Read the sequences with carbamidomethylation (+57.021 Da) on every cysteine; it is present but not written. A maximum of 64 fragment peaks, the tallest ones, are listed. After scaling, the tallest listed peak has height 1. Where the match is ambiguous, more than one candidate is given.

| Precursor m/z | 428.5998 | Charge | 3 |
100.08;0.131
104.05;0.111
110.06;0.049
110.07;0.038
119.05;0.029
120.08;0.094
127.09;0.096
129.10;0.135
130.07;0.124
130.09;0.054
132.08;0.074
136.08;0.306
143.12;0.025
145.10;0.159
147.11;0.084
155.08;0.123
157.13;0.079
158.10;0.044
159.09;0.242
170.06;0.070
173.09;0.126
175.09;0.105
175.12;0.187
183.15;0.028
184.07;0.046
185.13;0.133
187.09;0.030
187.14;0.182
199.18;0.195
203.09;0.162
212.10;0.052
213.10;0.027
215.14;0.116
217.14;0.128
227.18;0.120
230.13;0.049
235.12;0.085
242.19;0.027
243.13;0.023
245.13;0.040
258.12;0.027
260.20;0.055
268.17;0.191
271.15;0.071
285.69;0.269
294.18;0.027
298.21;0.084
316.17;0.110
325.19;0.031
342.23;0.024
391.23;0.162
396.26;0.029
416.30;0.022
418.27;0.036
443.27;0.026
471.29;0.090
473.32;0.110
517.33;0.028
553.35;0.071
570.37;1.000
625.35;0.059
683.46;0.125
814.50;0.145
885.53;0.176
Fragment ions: 104.05 = Imm-M, 145.10 = a2, 155.08 = b2-H2O, 157.13 = LA-CO internal, 173.09 = b2, 175.09 = AM-CO internal, 175.12 = y1, 185.13 = LA internal, 187.14 = TL-CO internal, 199.18 = LL-CO internal, 203.09 = AM internal, 215.14 = TL internal, 217.14 = MI-CO internal, 227.18 = LL internal, 242.19 = LK internal, 245.13 = MI internal, 268.17 = b3-H2O, 285.69 = y5++, 298.21 = LLA internal, 316.17 = LAM internal, 342.23 = y6++, 396.26 = PGLK internal, 416.30 = y3, 443.27 = y8++, 473.32 = y4, 553.35 = y5-NH3, 570.37 = y5, 683.46 = y6, 814.50 = y7, 885.53 = y8
Proposed peptide: ATLLAMIPGLKR (confidence 99%)
PTMs: none
Molecular formula: C58H106N16O14S
Theoretical neutral mass: 1282.7795 Da
Precursor error: -1.5 ppm
Explained intensity: 63%
Bond coverage: 8 of 11
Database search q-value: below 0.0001
Source protein: Leucine--tRNA ligase, cytoplasmic (leu-6, P10857)
Position in protein: 1061-1072
Order not shown by the fragments: A1-T2, L10-K11

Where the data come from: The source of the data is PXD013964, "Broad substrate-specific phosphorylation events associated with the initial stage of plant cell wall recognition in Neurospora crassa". Sample source (organism): Neurospora crassa. Conditions of this sample: strain: FGSC 2489; genotype: wild type; medium: Vogel's salts, pre-grown on 2% sucrose; treatment: D-galacturonic acid + L-rhamnose; dose: 1 mM each; time: 2 minute. Proteins were proteolysed with trypsin. Acquisition was done on Q Exactive.